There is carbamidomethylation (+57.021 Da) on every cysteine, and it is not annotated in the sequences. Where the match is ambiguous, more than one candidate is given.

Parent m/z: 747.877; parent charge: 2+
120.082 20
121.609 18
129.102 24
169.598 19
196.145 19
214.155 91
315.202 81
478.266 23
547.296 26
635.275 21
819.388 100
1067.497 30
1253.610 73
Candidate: QISVTFPEDYPAK, probability 90%
PTMs: none; Bonds covered: 5 of 12; Residues the ladder does not order: Q1-I2, S3-V4, T5-F6, P7-D9, P11-K13
Assignments:
120.082 20 imm F
121.609 18 n/a
129.102 24 y1-H2O
169.598 19 n/a
196.145 19 n/a
214.155 91 a2
315.202 81 y3
478.266 23 y4
547.296 26 n/a
635.275 21 n/a
819.388 100 y7
1067.497 30 y9
1253.610 73 y11

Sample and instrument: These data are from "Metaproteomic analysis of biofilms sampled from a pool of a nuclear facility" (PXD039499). Sample details: organism: biofilm bacterial community (Sphingomonas, Caulobacter, Acidovorax); material: biofilm scraped from pool wall; setting: storage pool for radioactive materials in a nuclear facility. Digestion of the proteins employed trypsin. MS/MS acquired on Q Exactive HF.